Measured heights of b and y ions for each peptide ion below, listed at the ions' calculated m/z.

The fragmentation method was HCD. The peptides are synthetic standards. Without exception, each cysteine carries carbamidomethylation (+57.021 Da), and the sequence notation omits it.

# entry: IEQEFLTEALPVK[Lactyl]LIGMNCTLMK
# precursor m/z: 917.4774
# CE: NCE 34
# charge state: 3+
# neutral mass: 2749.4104
"Mass","Relative","assignment"
"147.1128","999","y1"
"371.1925","820","b3"
"1061.5150","799","b9"
"243.1339","677","b2"
"954.4205","563","y8"

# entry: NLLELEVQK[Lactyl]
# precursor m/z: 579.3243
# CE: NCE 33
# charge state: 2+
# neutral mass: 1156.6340
"Mass","Relative","assignment"
"688.3876","999","y5"
"575.3035","899","y4"
"341.2183","437","b3"
"228.1343","300","b2"
"583.3450","106","b5"
"470.2609","65","b4"
"712.3876","47","b6"
"811.4560","31","b7"

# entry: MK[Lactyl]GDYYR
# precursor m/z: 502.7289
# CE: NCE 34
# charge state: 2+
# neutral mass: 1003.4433
"Mass","Relative","assignment"
"673.2940","999","y5"
"873.4101","436","y6"
"501.2456","338","y3"
"175.1190","113","y1"
"437.2087","100","y6²⁺"
"332.1638","61","b2"
"616.2725","59","y4"
"338.1823","34","y2"
"389.1853","17","b3"
"504.2122","6","b4"

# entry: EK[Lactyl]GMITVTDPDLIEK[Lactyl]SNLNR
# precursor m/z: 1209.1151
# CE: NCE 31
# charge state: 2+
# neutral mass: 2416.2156
"Mass","Relative","assignment"
"1370.7274","999","y11"
"1586.8020","606","y13"
"387.1874","488","b3"
"518.2279","462","b4"
"603.3209","458","y5"
"932.4758","440","b8"
"932.4796","440","y7"
"330.1660","437","b2"
"1485.7505","380","b13"
"1485.7544","380","y12"
"631.3120","379","b5"
"803.4370","328","y6"
"516.2889","323","y4"
"175.1190","264","y1"
"1045.5636","256","y8"
"1786.9181","225","y15"
"831.4280","193","b7"
"1685.8705","189","y14"
"1158.6477","179","y9"
"1900.0022","135","y16"
"289.1619","118","y2"
"1047.5027","114","b9"
"1044.5358","104","y18²⁺"
"1273.6747","83","y10"
"732.3597","70","b6"
"685.8674","60","y11²⁺"
"1144.5938","42","y19²⁺"
"686.8369","28","b12²⁺"
"402.2459","18","y3"
"637.3409","12","y10²⁺"

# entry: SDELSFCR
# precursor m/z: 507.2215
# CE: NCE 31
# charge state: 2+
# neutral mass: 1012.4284
"Mass","Relative","assignment"
"569.2501","999","y4"
"203.0663","698","b2"
"682.3341","481","y5"
"332.1089","449","b3"
"811.3767","364","y6"
"482.2180","253","y3"
"175.1190","226","y1"
"335.1496","171","y2"
"285.1287","72","y4²⁺"
"926.4036","55","y7"
"445.1929","25","b4"
"341.6707","10","y5²⁺"
"679.2933","10","b6"

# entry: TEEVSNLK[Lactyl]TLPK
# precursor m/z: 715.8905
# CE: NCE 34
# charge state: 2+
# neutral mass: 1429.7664
"Mass","Relative","assignment"
"231.0975","999","b2"
"972.5724","817","y8"
"244.1656","626","y2"
"360.1401","611","b3"
"1200.6835","362","y10"
"1071.6409","320","y9"
"658.4134","272","y5"
"885.5404","218","y7"
"458.2973","190","y4"
"147.1128","188","y1"
"357.2496","173","y3"
"771.4974","150","y6"
"459.2086","54","b4"
"773.3676","43","b7"
"546.2406","34","b5"
"973.4836","29","b8"

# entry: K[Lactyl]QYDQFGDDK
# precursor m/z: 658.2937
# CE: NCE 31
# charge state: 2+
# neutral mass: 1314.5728
"Mass","Relative","assignment"
"987.4054","999","y8"
"329.1819","695","b2"
"147.1128","579","y1"
"434.1881","494","y4"
"262.1397","464","y2"
"581.2566","352","y5"
"824.3421","307","y7"
"709.3151","223","y6"
"1115.4640","153","y9"
"492.2453","149","b3"
"377.1667","129","y3"
"607.2722","107","b4"
"1054.4476","89","b8"
"882.3992","60","b6"
"355.1612","40","y6²⁺"
"735.3308","37","b5"
"585.2409","18","b9²⁺"

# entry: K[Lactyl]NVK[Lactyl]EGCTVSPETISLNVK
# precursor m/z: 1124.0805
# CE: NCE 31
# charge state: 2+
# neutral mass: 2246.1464
"Mass","Relative","assignment"
"414.2347","999","b3"
"315.1663","787","b2"
"560.3402","739","y5"
"1000.5673","695","y9"
"1087.5994","609","y10"
"1287.7155","361","y12"
"360.2242","230","y3"
"614.3508","214","b4"
"774.4720","194","y7"
"147.1128","148","y1"
"800.4149","145","b6"
"743.3934","123","b5"
"473.3082","116","y4"
"1504.7676","104","y14"
"246.1812","103","y2"
"673.4243","102","y6"
"1186.6677","58","y11"
"903.5146","21","y8"
"644.3614","15","y12²⁺"
"887.9300","7","b15²⁺"
"672.8268","6","b11²⁺"